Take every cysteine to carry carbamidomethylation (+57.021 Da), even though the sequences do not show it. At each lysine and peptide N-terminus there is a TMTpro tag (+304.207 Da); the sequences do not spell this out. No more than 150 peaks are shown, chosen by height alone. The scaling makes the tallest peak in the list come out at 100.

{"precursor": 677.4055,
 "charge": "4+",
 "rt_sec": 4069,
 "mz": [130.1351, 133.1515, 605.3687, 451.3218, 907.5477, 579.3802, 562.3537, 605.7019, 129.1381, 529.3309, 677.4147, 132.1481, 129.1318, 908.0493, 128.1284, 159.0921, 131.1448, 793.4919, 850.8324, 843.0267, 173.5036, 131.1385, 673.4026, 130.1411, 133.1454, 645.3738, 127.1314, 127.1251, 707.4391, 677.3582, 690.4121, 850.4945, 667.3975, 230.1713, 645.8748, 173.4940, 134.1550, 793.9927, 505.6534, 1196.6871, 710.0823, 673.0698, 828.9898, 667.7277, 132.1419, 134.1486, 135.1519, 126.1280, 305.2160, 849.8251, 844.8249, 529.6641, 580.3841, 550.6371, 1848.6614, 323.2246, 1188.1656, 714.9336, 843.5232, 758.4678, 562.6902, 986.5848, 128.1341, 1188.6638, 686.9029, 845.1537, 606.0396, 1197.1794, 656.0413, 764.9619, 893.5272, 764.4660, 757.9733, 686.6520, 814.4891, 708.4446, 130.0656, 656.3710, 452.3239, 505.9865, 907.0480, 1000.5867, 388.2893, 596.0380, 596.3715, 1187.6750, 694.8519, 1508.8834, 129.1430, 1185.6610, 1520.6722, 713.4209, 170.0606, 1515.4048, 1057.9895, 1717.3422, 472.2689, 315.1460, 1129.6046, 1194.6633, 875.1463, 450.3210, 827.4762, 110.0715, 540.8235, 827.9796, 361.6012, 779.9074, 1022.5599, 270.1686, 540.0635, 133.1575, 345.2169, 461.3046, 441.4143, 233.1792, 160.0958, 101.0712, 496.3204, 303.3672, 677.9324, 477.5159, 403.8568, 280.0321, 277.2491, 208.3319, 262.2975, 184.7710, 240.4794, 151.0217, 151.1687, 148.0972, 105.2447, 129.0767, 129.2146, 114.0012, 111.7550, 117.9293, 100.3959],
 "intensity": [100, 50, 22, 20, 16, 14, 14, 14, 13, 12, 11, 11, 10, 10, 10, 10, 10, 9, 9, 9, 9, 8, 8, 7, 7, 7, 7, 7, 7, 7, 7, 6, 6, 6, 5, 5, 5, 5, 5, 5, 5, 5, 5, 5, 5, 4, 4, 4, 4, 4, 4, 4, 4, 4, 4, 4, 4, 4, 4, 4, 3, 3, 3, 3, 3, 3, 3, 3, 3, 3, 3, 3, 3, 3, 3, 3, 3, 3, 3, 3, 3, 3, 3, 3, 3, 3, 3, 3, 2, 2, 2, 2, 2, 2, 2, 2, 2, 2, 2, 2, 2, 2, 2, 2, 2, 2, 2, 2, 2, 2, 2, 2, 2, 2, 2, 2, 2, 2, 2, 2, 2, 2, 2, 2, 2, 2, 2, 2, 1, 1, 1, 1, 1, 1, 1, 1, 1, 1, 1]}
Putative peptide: KKESEAVEWQQK
Estimated confidence: confident
Mods: only the fixed ones
Matched intensity: 67%
Bond coverage: 7 of 11
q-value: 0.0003
Protein's organism: Mus musculus
Observed mass: 2705.593 Da
Order not shown by the fragments: K1-E5
Fragment ions: 101.0712 Q immonium | 126.1280 tag reporter | 127.1251 tag reporter | 127.1314 tag reporter | 128.1284 tag reporter | 128.1341 tag reporter | 129.1318 tag reporter | 129.1381 tag reporter | 129.1430 tag reporter | 130.1351 tag reporter | 130.1411 tag reporter | 131.1385 tag reporter | 131.1448 tag reporter | 132.1419 tag reporter | 132.1481 tag reporter | 133.1454 tag reporter | 133.1515 tag reporter | 133.1575 tag reporter | 134.1486 tag reporter | 134.1550 tag reporter | 135.1519 tag reporter | 159.0921 W immonium | 160.0958 W immonium isotope | 305.2160 cleaved tag | 315.1460 int(WQ) | 451.3218 y1 | 452.3239 y1 isotope | 505.6534 b5^3 | 505.9865 b5^3 isotope | 529.3309 b6^3 | 529.6641 b6^3 isotope | 562.3537 b7^3 | 562.6902 b7^3 isotope | 579.3802 y2 | 580.3841 y2 isotope | 605.3687 b8^3 | 605.7019 b8^3 isotope | 606.0396 b8^3 2nd isotope | 667.3975 b9^3 | 667.7277 b9^3 isotope | 690.4121 y3-NH3 | 707.4391 y3 | 708.4446 y3 isotope | 710.0823 b10^3 | 757.9733 b5^2 | 793.4919 b6^2 | 793.9927 b6^2 isotope | 843.0267 b7^2 | 843.5232 b7^2 isotope | 893.5272 y4 | 907.5477 b8^2 | 908.0493 b8^2 isotope | 1000.5867 b9^2 | 1022.5599 y5

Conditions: The sample material stems from Mus musculus. Protein cleavage by trypsin. Instrument and fragmentation method: Orbitrap Fusion, HCD.